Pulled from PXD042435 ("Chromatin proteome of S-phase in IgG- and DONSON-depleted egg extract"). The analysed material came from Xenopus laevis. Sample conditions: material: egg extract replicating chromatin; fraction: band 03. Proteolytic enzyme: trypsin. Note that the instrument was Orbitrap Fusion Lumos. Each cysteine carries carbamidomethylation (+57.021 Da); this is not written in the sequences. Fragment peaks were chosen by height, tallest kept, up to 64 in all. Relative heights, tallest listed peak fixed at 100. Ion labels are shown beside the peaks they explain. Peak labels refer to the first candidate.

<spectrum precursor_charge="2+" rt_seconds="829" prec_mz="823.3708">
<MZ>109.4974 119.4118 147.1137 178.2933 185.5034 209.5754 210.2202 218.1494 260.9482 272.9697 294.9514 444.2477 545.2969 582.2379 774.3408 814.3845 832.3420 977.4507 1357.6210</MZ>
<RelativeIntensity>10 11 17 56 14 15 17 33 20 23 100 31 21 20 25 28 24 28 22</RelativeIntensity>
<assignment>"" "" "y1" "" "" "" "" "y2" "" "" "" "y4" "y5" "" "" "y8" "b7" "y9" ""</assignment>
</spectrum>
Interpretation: VSEESHYGPDTPEAK 90%
Precursor error: +0.2 ppm
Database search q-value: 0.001
Source protein: Nuclear mitotic apparatus protein 1 S homeolog isoform X1 (numa1.S, A0A1L8HBI9)
Location: 2154-2168
Taxon: Xenopus laevis